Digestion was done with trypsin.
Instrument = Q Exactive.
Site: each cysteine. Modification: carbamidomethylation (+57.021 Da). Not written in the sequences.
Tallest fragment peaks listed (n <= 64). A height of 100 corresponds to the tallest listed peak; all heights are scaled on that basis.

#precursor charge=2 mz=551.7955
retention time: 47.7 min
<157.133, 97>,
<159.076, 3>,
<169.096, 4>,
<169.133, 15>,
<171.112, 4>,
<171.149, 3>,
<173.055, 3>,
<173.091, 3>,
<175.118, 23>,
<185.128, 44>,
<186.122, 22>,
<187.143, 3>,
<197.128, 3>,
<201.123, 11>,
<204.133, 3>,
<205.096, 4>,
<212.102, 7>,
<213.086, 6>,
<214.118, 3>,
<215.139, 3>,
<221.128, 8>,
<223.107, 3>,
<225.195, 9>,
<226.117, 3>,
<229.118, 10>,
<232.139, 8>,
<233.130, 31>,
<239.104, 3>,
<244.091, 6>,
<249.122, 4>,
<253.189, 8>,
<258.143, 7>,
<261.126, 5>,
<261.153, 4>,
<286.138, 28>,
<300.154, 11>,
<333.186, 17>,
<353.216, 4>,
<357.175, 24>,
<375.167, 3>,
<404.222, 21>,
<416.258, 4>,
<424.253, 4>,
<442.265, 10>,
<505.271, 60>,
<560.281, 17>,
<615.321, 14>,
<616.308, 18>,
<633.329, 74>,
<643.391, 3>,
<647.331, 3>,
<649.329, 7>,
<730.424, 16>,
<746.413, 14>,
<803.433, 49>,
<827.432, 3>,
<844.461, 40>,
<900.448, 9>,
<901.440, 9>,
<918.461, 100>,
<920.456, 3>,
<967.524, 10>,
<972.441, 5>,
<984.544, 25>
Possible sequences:
1. ALDGLQTATGR 0.99
Calculated monoisotopic mass: 1101.5778 Da; Precursor error: -1.3 ppm; Bond coverage: 9 of 10; Precursor neutral mass: 1101.576 Da
Fragment assignments: 157.133 a2, 159.076 internal-TG, 171.112 internal-GL, 173.055 internal-DG, 173.091 internal-TA, 175.118 y1, 185.128 b2, 201.123 internal-LD-CO, 229.118 internal-LD, 232.139 y2, 286.138 internal-LDG, 300.154 b3, 333.186 y3, 357.175 b4, 404.222 y4, 505.271 y5, 615.321 y6-H2O, 616.308 y6-NH3, 633.329 y6, 746.413 y7, 803.433 y8, 900.448 y9-H2O, 901.440 y9-NH3, 918.461 y9